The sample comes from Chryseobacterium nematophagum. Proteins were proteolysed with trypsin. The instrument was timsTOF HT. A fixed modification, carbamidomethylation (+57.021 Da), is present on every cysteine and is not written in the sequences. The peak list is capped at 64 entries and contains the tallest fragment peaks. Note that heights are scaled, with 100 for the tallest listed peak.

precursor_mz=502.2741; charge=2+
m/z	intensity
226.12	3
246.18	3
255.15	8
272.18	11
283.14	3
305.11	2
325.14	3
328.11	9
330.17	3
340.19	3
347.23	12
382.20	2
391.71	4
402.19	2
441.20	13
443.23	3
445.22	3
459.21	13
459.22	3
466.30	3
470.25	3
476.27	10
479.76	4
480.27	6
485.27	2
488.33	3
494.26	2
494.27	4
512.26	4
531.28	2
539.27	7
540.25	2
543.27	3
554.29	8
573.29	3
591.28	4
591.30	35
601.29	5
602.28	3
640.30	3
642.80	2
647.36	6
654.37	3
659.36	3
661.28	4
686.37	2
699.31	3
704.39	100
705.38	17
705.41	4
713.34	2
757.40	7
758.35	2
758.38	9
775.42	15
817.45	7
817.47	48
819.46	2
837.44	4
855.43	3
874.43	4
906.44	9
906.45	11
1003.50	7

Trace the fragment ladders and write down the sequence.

Precursor (2+) at m/z 502.2741: neutral mass 1002.534 Da.

y series, C-terminal end first, starting from the mass of water plus a proton (19.018):
y2 246.18: +227.16 = maybe K + V; order not shown
y3 347.23: +101.05 = T
y4 476.27: +129.04 = E
y5 591.30: +115.03 = D
y6 704.39: +113.09 = L/I
y7 817.47: +113.08 = L/I
The last y ion falls 186.07 short of MH+, which corresponds to W

From these steps alone: WLLDET<gap 227.16>. Leu and Ile weigh the same, so both are written L.

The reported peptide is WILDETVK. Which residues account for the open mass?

- VK: calculated 227.163, observed 227.16
Total: 1002.539 Da calculated, 1002.534 Da from the precursor.

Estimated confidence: high, 99%
Identified fragments: {"y2": 246.18, "a2": 272.18, "y3": 347.23, "int. LDET": 459.21, "y4": 476.27, "y5-H2O": 573.29, "y5": 591.30, "y6-H2O": 686.37, "y6": 704.39, "b6": 758.38, "y7": 817.47}